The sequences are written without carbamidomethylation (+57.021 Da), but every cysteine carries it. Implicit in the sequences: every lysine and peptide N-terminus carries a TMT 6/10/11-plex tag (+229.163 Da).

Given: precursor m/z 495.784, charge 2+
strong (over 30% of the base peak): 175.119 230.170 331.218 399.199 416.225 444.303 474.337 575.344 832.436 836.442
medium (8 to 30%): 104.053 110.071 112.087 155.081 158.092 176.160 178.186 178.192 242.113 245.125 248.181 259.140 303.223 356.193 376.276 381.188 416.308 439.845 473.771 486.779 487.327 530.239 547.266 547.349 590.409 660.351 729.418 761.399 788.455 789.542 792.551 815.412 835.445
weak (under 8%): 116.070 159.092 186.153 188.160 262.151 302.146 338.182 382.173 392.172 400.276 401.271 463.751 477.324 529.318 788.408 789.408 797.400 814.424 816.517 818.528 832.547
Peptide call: TIMPGSR
ID confidence: very high
Modifications: only the fixed ones; Elemental formula: C39[13C]4H76N11[15N]O12S; Calculated monoisotopic mass: 989.5531 Da; Bond coverage: 5 of 6; Protein match: Four and a half LIM domains protein 5 (FHL5, Q5TD97); Taxon: Homo sapiens; Order not shown by the fragments: P4-G5
Annotation: 104.053 = imm M; 112.087 = imm R-NH3; 155.081 = PG internal; 158.092 = y1-NH3; 175.119 = y1; 230.170 = tag ion; 242.113 = PGS internal; 245.125 = y2-NH3; 262.151 = y2; 302.146 = y3-NH3; 303.223 = a1; 331.218 = b1; 399.199 = y4-NH3; 416.225 = y4; 416.308 = a2; 444.303 = b2; 486.779 = parent-H2O^2; 530.239 = y5-NH3; 547.266 = y5; 547.349 = a3; 575.344 = b3; 660.351 = y6; 729.418 = b5

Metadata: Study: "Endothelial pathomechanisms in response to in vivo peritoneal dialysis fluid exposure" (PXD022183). The sample was prepared from Homo sapiens. enzyme=trypsin. Fragmentation: HCD; instrument: Q Exactive.